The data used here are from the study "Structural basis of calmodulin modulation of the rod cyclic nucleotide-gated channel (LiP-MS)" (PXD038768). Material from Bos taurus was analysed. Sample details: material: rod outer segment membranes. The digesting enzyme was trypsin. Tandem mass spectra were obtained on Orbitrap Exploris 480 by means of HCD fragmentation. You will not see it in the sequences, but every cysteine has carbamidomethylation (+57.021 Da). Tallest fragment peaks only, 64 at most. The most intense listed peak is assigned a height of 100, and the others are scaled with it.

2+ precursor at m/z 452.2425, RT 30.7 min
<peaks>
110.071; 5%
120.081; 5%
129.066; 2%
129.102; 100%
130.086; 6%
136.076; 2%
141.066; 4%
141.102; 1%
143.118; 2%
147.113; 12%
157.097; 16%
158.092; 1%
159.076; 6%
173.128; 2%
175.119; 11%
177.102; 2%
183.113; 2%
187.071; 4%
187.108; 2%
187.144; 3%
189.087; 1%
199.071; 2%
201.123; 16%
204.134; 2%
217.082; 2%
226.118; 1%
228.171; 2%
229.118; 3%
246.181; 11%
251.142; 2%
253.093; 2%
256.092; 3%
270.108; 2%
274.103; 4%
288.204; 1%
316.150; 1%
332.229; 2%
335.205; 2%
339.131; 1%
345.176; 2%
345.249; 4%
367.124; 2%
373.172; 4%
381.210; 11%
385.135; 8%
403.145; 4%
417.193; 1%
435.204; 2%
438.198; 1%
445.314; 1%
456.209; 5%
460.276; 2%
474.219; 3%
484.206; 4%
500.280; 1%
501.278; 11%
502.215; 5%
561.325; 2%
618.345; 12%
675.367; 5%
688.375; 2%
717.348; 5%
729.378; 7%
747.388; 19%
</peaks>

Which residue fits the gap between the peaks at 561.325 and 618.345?
Peak-to-peak difference 57.020; matches glycine (G), residue mass 57.021.

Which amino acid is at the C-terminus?
K = lysine.

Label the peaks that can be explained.
mz,ion
147.113,y1
246.181,y2
345.249,y3
460.276,y4
561.325,y5
618.345,y6
747.388,y7
157.097,b2
130.086,y1-NH3
228.171,y2-H2O
729.378,y7-H2O
129.102,a2
141.066,int GT-H2O
159.076,int GT
187.071,int EG
189.087,int TD-CO
199.071,int TD-H2O
201.123,int VE-CO
217.082,int TD
229.118,int VE
256.092,int GTD-H2O
274.103,int GTD
316.150,int TDV
373.172,int GTDV
403.145,int EGTD

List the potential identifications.
GVEGTDVVK, very high

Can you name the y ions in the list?
y1, y2, y3, y4, y5, y6 and y7.

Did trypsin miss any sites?
Count: 0.

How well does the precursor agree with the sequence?
By calculation the m/z is 452.2427, which means an error of -0.5 ppm.